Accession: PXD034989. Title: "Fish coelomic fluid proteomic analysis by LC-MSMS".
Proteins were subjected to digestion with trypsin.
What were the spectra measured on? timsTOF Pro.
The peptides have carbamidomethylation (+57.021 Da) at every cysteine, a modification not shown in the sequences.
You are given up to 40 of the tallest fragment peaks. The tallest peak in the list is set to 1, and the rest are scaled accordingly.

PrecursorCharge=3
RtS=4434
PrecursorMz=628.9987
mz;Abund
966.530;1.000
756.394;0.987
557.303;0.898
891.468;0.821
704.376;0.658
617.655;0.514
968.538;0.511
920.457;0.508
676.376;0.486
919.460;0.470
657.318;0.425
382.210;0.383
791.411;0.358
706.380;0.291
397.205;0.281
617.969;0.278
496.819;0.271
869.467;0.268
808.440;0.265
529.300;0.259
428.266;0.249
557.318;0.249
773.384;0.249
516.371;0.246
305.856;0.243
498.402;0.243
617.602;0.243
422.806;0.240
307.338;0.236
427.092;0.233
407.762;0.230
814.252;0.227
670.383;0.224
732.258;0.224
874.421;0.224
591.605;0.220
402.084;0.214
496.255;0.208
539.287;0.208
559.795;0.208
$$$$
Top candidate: RLSAEFSQPIVFEFSK, 99%
PTMs: none; Theoretical neutral mass: 1883.9781 Da; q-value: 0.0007; Measured neutral mass: 1883.974 Da; Residues the ladder does not order: R1-A4, F12-K16
Fragment ions: 657.32 [y5], 756.39 [y6], 869.47 [y7], 966.53 [y8], 428.27 [b4], 557.30 [b5], 704.38 [b6], 791.41 [b7], 919.46 [b8], 539.29 [b5-H2O], 773.38 [b7-H2O], 676.38 [a6], 891.47 [a8], 920.46 [b8 isotope]